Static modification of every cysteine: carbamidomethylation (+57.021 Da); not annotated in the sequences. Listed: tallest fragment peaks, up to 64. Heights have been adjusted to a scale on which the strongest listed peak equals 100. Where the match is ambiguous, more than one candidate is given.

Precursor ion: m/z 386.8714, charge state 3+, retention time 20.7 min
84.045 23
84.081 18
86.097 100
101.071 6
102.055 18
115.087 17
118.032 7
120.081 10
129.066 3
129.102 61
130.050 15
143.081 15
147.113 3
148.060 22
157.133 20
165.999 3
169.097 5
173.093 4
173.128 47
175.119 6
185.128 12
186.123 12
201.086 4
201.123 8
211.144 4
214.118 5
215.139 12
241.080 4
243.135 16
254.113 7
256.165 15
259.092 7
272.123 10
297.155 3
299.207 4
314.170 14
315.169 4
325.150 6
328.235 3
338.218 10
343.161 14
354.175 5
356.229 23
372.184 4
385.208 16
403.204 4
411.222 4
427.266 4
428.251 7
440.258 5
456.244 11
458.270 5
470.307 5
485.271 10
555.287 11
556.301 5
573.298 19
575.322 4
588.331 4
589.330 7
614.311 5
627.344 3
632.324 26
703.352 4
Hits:
#1 AAIEAAGGKIEE, very strong
Modifications: none; Molecular formula: C49H83N13O19; Precursor mass error: -0.4 ppm; Share of listed intensity explained: 49%; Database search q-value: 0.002; Measured neutral mass: 1157.592 Da; Order not shown by the fragments: G7-E11
Explained peaks: y1 (148.06), y6 (632.32), b2 (143.08), b3 (256.17), b4 (385.21), b5 (456.24), y1-18 (130.05), y2-18 (259.09), y6-18 (614.31), a2 (115.09), a5 (428.25), int. EAA-18 (254.11), int. EAA (272.12), int. GKI (299.21), int. AIE (314.17), int. GGKI (356.23), imm(E-18) (84.05), imm(K-17) (84.08), imm(L/I) (86.10), imm(E) (102.06)

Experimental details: Digestion was done with trypsin. Fragmentation technique: HCD.